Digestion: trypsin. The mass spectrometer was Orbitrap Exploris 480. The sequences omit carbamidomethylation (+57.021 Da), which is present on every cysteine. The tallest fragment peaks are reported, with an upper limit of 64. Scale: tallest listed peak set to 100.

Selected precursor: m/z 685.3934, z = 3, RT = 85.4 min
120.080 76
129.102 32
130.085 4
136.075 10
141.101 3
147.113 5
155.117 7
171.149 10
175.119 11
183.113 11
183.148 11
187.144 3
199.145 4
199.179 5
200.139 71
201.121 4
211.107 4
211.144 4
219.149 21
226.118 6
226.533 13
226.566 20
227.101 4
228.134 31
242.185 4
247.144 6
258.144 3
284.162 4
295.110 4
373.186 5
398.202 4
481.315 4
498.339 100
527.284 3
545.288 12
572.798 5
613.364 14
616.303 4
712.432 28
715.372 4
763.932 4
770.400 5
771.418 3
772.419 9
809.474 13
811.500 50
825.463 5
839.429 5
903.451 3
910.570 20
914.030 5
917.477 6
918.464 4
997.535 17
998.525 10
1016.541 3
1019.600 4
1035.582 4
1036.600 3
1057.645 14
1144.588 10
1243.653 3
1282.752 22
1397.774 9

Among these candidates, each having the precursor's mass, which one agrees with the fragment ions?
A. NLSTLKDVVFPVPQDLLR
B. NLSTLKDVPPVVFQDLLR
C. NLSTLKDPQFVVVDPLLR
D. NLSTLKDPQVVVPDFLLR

Candidate C. Matches among the b and y ions: 6 for A, 6 for B, 16 for C and 8 for D.

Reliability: 99%
Annotation:
120.08  imm. F
171.15  internal-VV-CO
175.12  y1
183.11  internal-LS-H2O
183.15  internal-PL-CO
199.15  internal-VV
200.14  a2
201.12  internal-LS
211.11  b2-NH3
211.14  internal-PL
219.15  internal-FV-CO
226.12  internal-PQ
228.13  b2
242.19  internal-LK
247.14  internal-FV
373.19  internal-PQF
398.20  b4-H2O
481.32  y4-NH3
498.34  y4
572.80  b10++
613.36  y5
712.43  y6
770.40  b14-NH3++
772.42  b7
811.50  y7
910.57  y8
914.03  y16++
997.54  b9
1057.65  y9
1144.59  b10
1243.65  b11
1282.75  y11
1397.77  y12